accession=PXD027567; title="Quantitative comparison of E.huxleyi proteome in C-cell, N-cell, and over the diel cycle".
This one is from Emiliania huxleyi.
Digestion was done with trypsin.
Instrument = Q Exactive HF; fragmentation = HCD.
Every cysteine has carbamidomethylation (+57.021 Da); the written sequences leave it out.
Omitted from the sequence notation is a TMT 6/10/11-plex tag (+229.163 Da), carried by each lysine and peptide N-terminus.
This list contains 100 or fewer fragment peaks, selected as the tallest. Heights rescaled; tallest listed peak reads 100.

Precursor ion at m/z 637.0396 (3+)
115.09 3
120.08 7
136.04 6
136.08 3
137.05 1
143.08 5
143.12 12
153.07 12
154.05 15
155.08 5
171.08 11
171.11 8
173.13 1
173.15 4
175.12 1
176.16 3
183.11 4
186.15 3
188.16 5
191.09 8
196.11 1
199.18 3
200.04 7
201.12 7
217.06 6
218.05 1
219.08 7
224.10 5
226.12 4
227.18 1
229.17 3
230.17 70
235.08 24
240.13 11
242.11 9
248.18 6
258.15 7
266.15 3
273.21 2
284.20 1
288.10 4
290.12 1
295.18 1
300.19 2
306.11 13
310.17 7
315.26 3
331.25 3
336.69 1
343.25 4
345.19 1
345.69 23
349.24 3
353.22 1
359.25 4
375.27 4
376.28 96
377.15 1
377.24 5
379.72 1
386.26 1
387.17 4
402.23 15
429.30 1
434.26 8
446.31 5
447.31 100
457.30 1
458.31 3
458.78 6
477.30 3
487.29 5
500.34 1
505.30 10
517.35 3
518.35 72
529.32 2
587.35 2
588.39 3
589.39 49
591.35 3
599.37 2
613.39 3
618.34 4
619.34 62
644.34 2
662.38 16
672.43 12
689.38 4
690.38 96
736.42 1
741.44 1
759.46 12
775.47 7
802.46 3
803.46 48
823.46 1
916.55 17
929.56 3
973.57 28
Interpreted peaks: 376.28 (y1 +K), 447.31 (y2 +A), 518.35 (y3 +A), 589.39 (y4 +A), 736.42 (y5 +M[Oxidation]), 823.46 (y6 +S), 377.24 (b1 +F), 434.26 (b2 +G), 505.30 (b3 +A), 619.34 (b4 +N), 690.38 (b5 +A), 803.46 (b6 +I), 916.55 (b7 +L), 973.57 (b8 +G), 359.25 (y1-NH3), 429.30 (y2-H2O), 500.34 (y3-H2O), 672.43 (y5-CH4SO), 759.46 (y6-CH4SO), 929.56 (y8-CH4SO), 487.29 (b3-H2O), 349.24 (a1), 477.30 (a3), 591.35 (a4), 662.38 (a5), 775.47 (a6), 115.09 (int(AA-CO)), 143.08 (int(AA)), 143.12 (int(LG-CO)), 171.11 (int(LG)), 173.13 (int(IS-CO)), 183.11 (int(IS-H2O)), 191.09 (int(M[Oxidation]A-CO)), 199.18 (int(IL-CO)), 201.12 (int(IS)), 217.06 (int(SM[Oxidation]-H2O)), 219.08 (int(M[Oxidation]A)), 227.18 (int(IL)), 235.08 (int(SM[Oxidation])), 240.13 (int(GIS-H2O)), 258.15 (int(GIS)), 284.20 (int(ILG)), 288.10 (int(SM[Oxidation]A-H2O)), 290.12 (int(M[Oxidation]AA)), 306.11 (int(SM[Oxidation]A)), 377.15 (int(SM[Oxidation]AA)), 120.08 (immonium F), 230.17 (tag ion)
Sequence: FGANAILGISM[Oxidation]AAAK (0.99)
Elemental formula: C80[13C]8H147N19[15N]2O23S
Precursor mass error: +3.2 ppm
Share of listed intensity explained: 79%
Backbone bonds with an ion: 14 of 14
Protein match: phosphopyruvate hydratase (ENO1, R1ELY8)
Position in protein: 128-142
Protein's organism: Emiliania huxleyi
Residues the ladder does not order: none